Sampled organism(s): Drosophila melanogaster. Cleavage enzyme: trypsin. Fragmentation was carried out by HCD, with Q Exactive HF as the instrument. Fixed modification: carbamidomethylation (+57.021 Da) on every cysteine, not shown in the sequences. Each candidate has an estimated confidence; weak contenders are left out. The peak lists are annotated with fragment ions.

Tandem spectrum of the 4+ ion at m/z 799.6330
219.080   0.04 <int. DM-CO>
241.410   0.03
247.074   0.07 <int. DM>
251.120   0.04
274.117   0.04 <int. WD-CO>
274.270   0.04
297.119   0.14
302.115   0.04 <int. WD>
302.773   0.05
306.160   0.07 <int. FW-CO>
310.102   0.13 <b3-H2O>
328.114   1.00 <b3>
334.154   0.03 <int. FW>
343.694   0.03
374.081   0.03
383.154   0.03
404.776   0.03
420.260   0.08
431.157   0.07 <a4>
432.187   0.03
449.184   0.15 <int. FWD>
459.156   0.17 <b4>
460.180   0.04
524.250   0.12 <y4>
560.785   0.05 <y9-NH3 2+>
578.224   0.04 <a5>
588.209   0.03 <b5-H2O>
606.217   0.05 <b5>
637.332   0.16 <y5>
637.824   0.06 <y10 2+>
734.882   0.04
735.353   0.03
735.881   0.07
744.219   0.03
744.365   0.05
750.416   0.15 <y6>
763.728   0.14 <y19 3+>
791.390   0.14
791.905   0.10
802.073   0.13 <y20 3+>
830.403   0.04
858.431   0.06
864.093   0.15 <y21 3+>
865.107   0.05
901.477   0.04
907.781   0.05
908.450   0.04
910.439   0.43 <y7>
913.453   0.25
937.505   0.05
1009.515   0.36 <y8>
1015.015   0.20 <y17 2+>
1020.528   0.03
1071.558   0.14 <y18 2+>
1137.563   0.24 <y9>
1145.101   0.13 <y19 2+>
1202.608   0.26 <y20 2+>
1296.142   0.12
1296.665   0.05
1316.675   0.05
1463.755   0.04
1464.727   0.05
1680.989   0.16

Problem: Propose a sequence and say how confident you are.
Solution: DPDMFWDFLTLRPESAHQVCILFSDR
How sure: high, 99%

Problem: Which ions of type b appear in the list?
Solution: b3, b4 and b5.